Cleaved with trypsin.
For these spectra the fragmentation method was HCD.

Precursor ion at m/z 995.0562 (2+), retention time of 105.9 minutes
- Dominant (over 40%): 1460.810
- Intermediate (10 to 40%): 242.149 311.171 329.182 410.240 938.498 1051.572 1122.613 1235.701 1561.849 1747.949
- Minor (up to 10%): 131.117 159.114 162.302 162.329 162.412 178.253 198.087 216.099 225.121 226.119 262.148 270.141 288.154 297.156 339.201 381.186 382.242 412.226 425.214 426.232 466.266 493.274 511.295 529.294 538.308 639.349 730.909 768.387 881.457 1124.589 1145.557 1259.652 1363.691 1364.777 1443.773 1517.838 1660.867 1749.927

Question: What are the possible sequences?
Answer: LQSVTPQLALGLETLYSR
Reliability: firm

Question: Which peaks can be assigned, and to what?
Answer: 1460.810 is y13 | 1122.613 is y10 | 1561.849 is y14 | 938.498 is y8 | 242.149 is b2 | 1051.572 is y9 | 311.171 is b3-H2O | 410.240 is b4-H2O | 329.182 is b3 | 1235.701 is y11 | 1747.949 is y16 | 288.154 is internal SVT | 730.909 is y13++ | 226.119 is internal PQ | 768.387 is y6 | 639.349 is y5 | 511.295 is b5-H2O | 339.201 is internal PQL | 529.294 is b5 | 881.457 is y7 | 225.121 is b2-NH3 | 198.087 is internal QS-H2O | 425.214 is y3 | 1443.773 is y13-NH3 | 426.232 is internal VTPQ | 216.099 is internal QS | 538.308 is y4 | 262.148 is y2